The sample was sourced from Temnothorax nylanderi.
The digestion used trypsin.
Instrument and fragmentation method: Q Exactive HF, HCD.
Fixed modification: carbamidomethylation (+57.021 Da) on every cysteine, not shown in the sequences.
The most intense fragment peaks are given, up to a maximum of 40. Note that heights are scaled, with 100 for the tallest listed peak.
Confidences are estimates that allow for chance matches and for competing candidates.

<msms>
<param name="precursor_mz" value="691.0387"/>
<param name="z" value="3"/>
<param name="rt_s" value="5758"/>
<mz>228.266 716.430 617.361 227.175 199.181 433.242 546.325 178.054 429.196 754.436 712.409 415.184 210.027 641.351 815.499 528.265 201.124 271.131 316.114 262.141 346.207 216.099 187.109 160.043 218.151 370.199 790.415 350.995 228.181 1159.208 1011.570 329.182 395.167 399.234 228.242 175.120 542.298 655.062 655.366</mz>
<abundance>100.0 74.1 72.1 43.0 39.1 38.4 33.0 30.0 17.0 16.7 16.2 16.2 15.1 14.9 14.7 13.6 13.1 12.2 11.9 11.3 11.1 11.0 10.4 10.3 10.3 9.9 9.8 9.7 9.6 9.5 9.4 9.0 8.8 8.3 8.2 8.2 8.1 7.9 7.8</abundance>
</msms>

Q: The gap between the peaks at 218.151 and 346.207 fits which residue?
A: The step is 128.056; glutamine (Q) has residue mass 128.059 and matches it.

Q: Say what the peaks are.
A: 218.151: y(2) +AK; 346.207: y(3) +Q; 433.242: y(4) +S; 546.325: y(5) +L; 617.361: y(6) +A; 716.430: y(7) +V; 815.499: y(8) +V; 227.175: b(2) +LL; 641.351: b(6); 754.436: b(7) +I; 201.124: y(2)-NH3; 329.182: y(3)-NH3; 199.181: a(2); 187.109: int(SV); 216.099: int(SQ); 316.114: int(DEA); 415.184: int(VDEA); 429.196: int(DEAI); 228.181: b(2) M+1

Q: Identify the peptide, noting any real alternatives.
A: LLVDEAIADDNSVVALSQAK (prob. 99%)